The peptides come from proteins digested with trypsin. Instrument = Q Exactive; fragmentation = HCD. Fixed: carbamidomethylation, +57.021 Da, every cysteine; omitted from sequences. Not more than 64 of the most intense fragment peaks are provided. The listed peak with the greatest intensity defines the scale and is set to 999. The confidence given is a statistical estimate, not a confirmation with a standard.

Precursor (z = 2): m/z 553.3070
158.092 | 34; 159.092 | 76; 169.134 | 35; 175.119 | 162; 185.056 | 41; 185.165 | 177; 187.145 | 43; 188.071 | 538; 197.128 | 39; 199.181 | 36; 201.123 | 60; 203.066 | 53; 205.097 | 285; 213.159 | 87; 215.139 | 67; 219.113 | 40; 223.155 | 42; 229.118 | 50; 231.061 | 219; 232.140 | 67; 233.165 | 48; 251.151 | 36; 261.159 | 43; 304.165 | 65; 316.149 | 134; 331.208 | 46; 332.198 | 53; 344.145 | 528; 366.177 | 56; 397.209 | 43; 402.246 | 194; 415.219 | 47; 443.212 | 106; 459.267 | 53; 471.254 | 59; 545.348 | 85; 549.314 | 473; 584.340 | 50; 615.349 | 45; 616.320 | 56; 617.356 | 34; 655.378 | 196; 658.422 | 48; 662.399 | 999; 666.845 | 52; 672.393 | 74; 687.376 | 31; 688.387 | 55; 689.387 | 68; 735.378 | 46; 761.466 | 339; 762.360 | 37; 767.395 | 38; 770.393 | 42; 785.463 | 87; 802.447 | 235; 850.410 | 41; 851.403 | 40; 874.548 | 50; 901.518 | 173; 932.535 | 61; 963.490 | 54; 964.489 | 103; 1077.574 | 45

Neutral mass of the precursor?
1104.599 Da, the result of (m/z minus 1.00728) times 2.

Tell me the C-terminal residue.
Tryptophan, written W.

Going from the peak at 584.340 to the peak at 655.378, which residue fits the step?
The separation is 71.038, consistent with alanine (A) at residue mass 71.037.

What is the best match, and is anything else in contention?
- KGGEVIAFVW	firm

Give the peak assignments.
205.10 [y1+] | 304.17 [y2+] | 471.25 [b5+] | 584.34 [b6+] | 655.38 [b7+] | 802.45 [b8+] | 901.52 [b9+] | 159.09 [imm W]

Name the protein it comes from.
Small ribosomal subunit protein uS8 (rpsH, O67566), residues 159 to 168.

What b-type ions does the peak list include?
b5, b6, b7, b8 and b9.

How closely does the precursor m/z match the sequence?
From the calculated m/z, 553.3057, an error of +2.4 ppm follows.